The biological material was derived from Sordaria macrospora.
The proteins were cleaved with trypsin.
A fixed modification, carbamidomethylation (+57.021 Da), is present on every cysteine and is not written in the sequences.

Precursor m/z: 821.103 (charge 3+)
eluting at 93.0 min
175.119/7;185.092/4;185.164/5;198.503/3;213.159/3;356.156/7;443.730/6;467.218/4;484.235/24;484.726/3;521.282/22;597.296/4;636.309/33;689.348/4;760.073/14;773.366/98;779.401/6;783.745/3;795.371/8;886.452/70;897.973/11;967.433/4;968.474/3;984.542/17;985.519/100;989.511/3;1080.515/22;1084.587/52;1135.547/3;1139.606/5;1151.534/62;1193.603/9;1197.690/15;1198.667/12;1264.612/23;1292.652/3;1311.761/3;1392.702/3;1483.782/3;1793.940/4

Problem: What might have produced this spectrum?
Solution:
#1 (+42.01)-AAPGSNKPDVGDILVVIHDFQAR, secure

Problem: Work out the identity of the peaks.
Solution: 175.119 (y1); 185.092 (b2); 185.164 (internal-LV-28); 213.159 (internal-LV); 356.156 (internal-PGSN); 443.730 (y7^2); 521.282 (y4); 636.309 (y5); 689.348 (b14^2); 773.366 (y6); 886.452 (y7); 985.519 (y8); 1084.587 (y9); 1151.534 (b12); 1264.612 (b13); 1793.940 (y16)

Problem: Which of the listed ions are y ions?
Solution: y1, y4, y5, y6, y7, y8, y9 and y16.

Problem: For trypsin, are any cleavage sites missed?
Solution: There are none.

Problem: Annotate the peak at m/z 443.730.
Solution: Assignment for m/z 443.730: y7^2, i.e. the last 7 residues (IHDFQAR), charge 2+.

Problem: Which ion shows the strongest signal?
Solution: m/z: 985.519 | Ion: y8 | Description: the last 8 residues (VIHDFQAR), charge 1+